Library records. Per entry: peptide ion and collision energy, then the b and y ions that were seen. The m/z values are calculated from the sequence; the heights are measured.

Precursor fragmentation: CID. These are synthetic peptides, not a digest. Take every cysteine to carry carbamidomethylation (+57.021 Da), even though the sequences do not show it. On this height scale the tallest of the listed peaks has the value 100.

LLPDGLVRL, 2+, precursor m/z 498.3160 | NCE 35
227.18 = 10 [b2]
385.23 = 100 [y7++]
387.27 = 1 [y3]
432.77 = 5 [b8++]
441.77 = 1 [y8++]
557.38 = 1 [y5]
769.46 = 29 [y7]

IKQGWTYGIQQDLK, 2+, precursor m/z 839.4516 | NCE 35
242.19 = 6 [b2]
260.20 = 17 [y2]
370.24 = 21 [b3]
375.22 = 6 [y3]
427.27 = 4 [b4]
439.23 = 2 [b7++]
467.74 = 3 [b8++]
482.76 = 2 [y8++]
503.28 = 11 [y4]
588.31 = 1 [b10++]
613.35 = 34 [b5]
626.32 = 1 [y10++]
631.34 = 30 [y5]
652.34 = 2 [b11++]
709.86 = 45 [b12++]
714.39 = 18 [b6]
718.86 = 9 [y12++]
744.43 = 11 [y6]
766.40 = 8 [b13++]
782.91 = 51 [y13++]
801.45 = 79 [y7]
877.46 = 25 [b7]
934.48 = 6 [b8]
964.51 = 65 [y8]
1047.56 = 38 [b9]
1065.56 = 100 [y9]
1175.62 = 16 [b10]
1251.64 = 26 [y10]
1303.68 = 9 [b11]
1308.66 = 74 [y11]
1418.71 = 75 [b12]
1436.72 = 44 [y12]
1531.79 = 12 [b13]

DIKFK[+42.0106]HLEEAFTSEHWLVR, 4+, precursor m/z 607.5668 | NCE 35
175.12 = 3 [y1]
229.12 = 3 [b2]
271.15 = 1 [b6+++]
274.19 = 3 [y2]
280.49 = 1 [y6+++]
343.18 = 1 [y8+++]
355.71 = 9 [y5++]
357.21 = 2 [b3]
387.27 = 12 [y3]
392.20 = 12 [y9+++]
406.23 = 19 [b6++]
418.56 = 1 [b10+++]
420.23 = 1 [y6++]
462.77 = 9 [b7++]
463.75 = 6 [y7++]
504.28 = 4 [b4]
514.27 = 11 [y8++]
527.29 = 10 [b8++]
530.27 = 3 [b13+++]
539.61 = 10 [y13+++]
573.35 = 32 [y4]
585.29 = 20 [y14+++]
587.80 = 23 [y9++]
591.81 = 10 [b9++]
618.97 = 6 [b15+++]
623.32 = 12 [y10++]
627.33 = 7 [b10++]
642.00 = 8 [y15+++]
674.39 = 8 [b5]
681.00 = 13 [b16+++]
687.84 = 40 [y11++]
691.02 = 61 [y16+++]
700.86 = 6 [b11++]
710.41 = 14 [y5]
718.69 = 2 [b17+++]
733.72 = 100 [y17+++]
751.39 = 1 [b12++]
752.36 = 46 [y12++]
771.41 = 2 [y18+++]
808.91 = 10 [y13++]
811.45 = 17 [b6]
839.45 = 4 [y6]
859.43 = 9 [b14++]
877.44 = 12 [y14++]
926.48 = 4 [y7]
927.95 = 6 [b15++]
1027.53 = 8 [y8]
1036.02 = 2 [y16++]
1053.57 = 1 [b8]
1182.62 = 1 [b9]

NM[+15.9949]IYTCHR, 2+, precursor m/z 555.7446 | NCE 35
175.12 = 3 [y1]
262.09 = 42 [b2]
312.18 = 8 [y2]
375.17 = 24 [b3]
425.21 = 8 [y6++]
472.21 = 19 [y3]
498.72 = 17 [y7++]
538.23 = 37 [b4]
573.26 = 42 [y4]
736.32 = 100 [y5]
849.40 = 75 [y6]
936.37 = 5 [b7]

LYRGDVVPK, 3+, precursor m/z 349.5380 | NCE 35
147.11 = 7 [y1]
172.12 = 2 [y3++]
217.13 = 2 [b3++]
221.65 = 2 [y4++]
244.17 = 22 [y2]
245.64 = 4 [b4++]
277.15 = 4 [b2]
303.16 = 12 [b5++]
307.68 = 2 [y6++]
343.23 = 57 [y3]
385.73 = 40 [y7++]
402.22 = 5 [b7++]
433.26 = 1 [b3]
442.30 = 9 [y4]
450.75 = 3 [b8++]
467.26 = 100 [y8++]
605.30 = 3 [b5]
704.37 = 9 [b6]

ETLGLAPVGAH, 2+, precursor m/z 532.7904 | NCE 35
156.08 = 3 [y1]
231.10 = 2 [b2]
284.14 = 6 [y3]
344.18 = 3 [b3]
361.20 = 1 [y8++]
383.20 = 23 [y4]
401.20 = 5 [b4]
417.75 = 19 [y9++]
468.27 = 34 [y10++]
480.26 = 83 [y5]
514.29 = 22 [b5]
551.29 = 100 [y6]
585.32 = 12 [b6]
664.38 = 11 [y7]
682.38 = 3 [b7]
721.40 = 28 [y8]
781.45 = 2 [b8]
834.48 = 10 [y9]
909.50 = 2 [b10]
935.53 = 5 [y10]

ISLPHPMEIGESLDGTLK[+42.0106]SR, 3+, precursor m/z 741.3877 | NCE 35
262.15 = 13 [y2]
409.72 = 2 [y7++]
411.26 = 1 [b4]
432.26 = 41 [y3]
466.26 = 4 [y8++]
509.78 = 7 [y9++]
538.28 = 2 [b10++]
545.34 = 35 [y4]
548.32 = 10 [b5]
574.30 = 3 [y10++]
602.81 = 14 [y11++]
645.37 = 2 [b6]
646.39 = 50 [y5]
659.35 = 4 [y12++]
702.86 = 21 [b13++]
703.41 = 100 [y6]
723.88 = 19 [y13++]
760.38 = 57 [b14++]
776.41 = 3 [b7]
788.89 = 9 [b15++]
789.40 = 7 [y14++]
818.44 = 90 [y7]
837.92 = 15 [y15++]
839.41 = 19 [b16++]
895.95 = 25 [b17++]
905.45 = 10 [b8]
906.45 = 8 [y16++]
931.52 = 12 [y8]
954.98 = 5 [y17++]
981.01 = 39 [b18++]
1011.52 = 8 [y18++]
1018.55 = 17 [y9]
1024.52 = 9 [b19++]
1055.04 = 2 [y19++]
1075.56 = 5 [b10]
1147.60 = 1 [y10]
1204.62 = 15 [y11]
1291.64 = 8 [b12]
1404.72 = 2 [b13]

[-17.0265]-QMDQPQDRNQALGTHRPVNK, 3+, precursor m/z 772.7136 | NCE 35
243.08 = 3 [b2]
261.16 = 2 [y2]
358.11 = 8 [b3]
375.72 = 9 [y6++]
426.25 = 6 [y7++]
454.76 = 5 [y8++]
457.28 = 8 [y4]
486.17 = 8 [b4]
511.30 = 9 [y9++]
546.82 = 4 [y10++]
548.73 = 2 [b9++]
583.22 = 2 [b5]
610.85 = 25 [y11++]
613.38 = 33 [y5]
648.28 = 100 [b11++]
667.87 = 2 [y12++]
711.28 = 2 [b6]
733.33 = 4 [b13++]
745.92 = 44 [y13++]
750.44 = 12 [y6]
783.85 = 1 [b14++]
803.43 = 7 [y14++]
826.30 = 3 [b7]
851.48 = 14 [y7]
852.38 = 14 [b15++]
867.46 = 5 [y15++]
908.51 = 51 [y8]
915.99 = 59 [y16++]
930.43 = 24 [b16++]
980.02 = 3 [y17++]
982.40 = 3 [b8]
1021.59 = 15 [y9]
1028.49 = 12 [b18++]
1037.53 = 2 [y18++]
1085.51 = 18 [b19++]
1092.63 = 6 [y10]
1096.45 = 3 [b9]
1224.51 = 4 [b10]
1295.54 = 10 [b11]
1408.63 = 3 [b12]
1566.70 = 2 [b14]

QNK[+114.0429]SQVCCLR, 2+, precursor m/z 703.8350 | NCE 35
243.11 = 8 [b2]
288.20 = 3 [y2]
354.17 = 2 [y5++]
418.20 = 4 [y6++]
448.23 = 28 [y3]
480.22 = 4 [b7++]
485.25 = 11 [b3]
572.28 = 22 [b4]
582.78 = 29 [y8++]
608.26 = 100 [y4]
616.78 = 9 [b9++]
639.81 = 22 [y9++]
707.33 = 13 [y5]
799.41 = 5 [b6]
835.39 = 22 [y6]
922.42 = 45 [y7]
959.44 = 1 [b7]
1164.56 = 9 [y8]
1232.55 = 12 [b9]

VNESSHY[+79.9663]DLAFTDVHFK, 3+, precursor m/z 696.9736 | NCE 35
214.12 = 4 [b2]
216.12 = 4 [y3++]
294.18 = 9 [y2]
323.17 = 2 [y5++]
327.65 = 3 [b6++]
343.16 = 7 [b3]
373.70 = 13 [y6++]
430.19 = 4 [b4]
431.24 = 14 [y3]
447.23 = 32 [y7++]
449.16 = 2 [b7++]
482.75 = 14 [y8++]
506.67 = 13 [b8++]
517.23 = 6 [b5]
530.31 = 29 [y4]
539.29 = 9 [y9++]
563.22 = 17 [b9++]
596.80 = 11 [y10++]
598.73 = 28 [b10++]
645.34 = 56 [y5]
654.28 = 14 [b6]
672.27 = 32 [b11++]
718.32 = 5 [y11++]
722.79 = 10 [b12++]
746.38 = 81 [y6]
780.31 = 17 [b13++]
786.85 = 8 [y12++]
829.84 = 12 [b14++]
873.88 = 25 [y14++]
893.45 = 100 [y7]
897.31 = 6 [b7]
898.37 = 40 [b15++]
938.40 = 31 [y15++]
964.49 = 31 [y8]
971.90 = 26 [b16++]
995.42 = 28 [y16++]
1012.34 = 20 [b8]
1077.57 = 3 [y9]
1125.42 = 19 [b9]
1192.60 = 1 [y10]
1196.46 = 44 [b10]
1343.53 = 4 [b11]
1658.67 = 2 [b14]

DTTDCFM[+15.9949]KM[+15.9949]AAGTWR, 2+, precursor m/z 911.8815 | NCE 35
519.27 = 38 [y4]
590.30 = 25 [y5]
661.34 = 25 [y6]
695.81 = 62 [y11++]
753.32 = 12 [y12++]
803.84 = 25 [y13++]
808.38 = 25 [y7]
824.83 = 12 [b14++]
854.37 = 100 [y14++]
1083.51 = 12 [y9]

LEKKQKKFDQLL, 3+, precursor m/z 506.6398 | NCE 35
243.13 = 12 [b2]
245.19 = 4 [y2]
371.23 = 2 [b3]
373.24 = 23 [y3]
378.24 = 2 [b6++]
382.22 = 2 [y6++]
442.29 = 7 [b7++]
446.27 = 4 [y7++]
488.27 = 56 [y4]
515.82 = 4 [b8++]
573.34 = 35 [b9++]
574.35 = 21 [y9++]
627.38 = 2 [b5]
635.34 = 7 [y5]
637.37 = 46 [b10++]
638.39 = 58 [y10++]
693.91 = 100 [b11++]
702.91 = 12 [y11++]

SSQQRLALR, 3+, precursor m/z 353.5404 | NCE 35
175.12 = 11 [y1]
288.20 = 5 [y2]
294.15 = 4 [b5++]
314.72 = 8 [y5++]
359.24 = 7 [y3]
378.75 = 33 [y6++]
386.21 = 3 [b7++]
442.75 = 100 [b8++]
472.32 = 4 [y4]
486.29 = 16 [y8++]